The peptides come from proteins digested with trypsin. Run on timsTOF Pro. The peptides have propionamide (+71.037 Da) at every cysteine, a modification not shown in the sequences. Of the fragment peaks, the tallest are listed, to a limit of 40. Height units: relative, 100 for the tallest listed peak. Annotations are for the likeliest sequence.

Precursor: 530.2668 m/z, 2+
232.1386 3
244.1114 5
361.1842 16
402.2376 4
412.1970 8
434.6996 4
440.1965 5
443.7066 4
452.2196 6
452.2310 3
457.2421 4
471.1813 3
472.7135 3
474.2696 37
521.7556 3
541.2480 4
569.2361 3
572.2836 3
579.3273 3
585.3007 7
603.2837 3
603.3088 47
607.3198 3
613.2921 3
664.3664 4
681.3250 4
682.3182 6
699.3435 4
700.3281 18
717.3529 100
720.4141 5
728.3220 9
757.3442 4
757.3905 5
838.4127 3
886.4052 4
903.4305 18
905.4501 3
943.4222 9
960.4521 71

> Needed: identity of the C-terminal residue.
Arginine (R).

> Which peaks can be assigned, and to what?
y2: 232.1386
y3: 361.1842
y4: 474.2696
y5: 603.3088
y6: 717.3529
y7: 903.4305
y7^2: 452.2196
y8: 960.4521
b6: 699.3435
y4-NH3: 457.2421
y5-H2O: 585.3007
y6-NH3: 700.3281
y7-NH3: 886.4052
y7-NH3^2: 443.7066
y8-NH3: 943.4222
b4-NH3: 440.1965
b5-NH3: 569.2361
b6-NH3: 682.3182
parent-NH3^2: 521.7556

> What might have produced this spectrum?
#1 VGWNELEGR, probability 99%

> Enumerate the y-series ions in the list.
y2, y3, y4, y5, y6, y7 and y8.

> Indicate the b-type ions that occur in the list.
b6.

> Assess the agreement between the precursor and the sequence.
Theory gives m/z 530.2645; the error is then +4.3 ppm.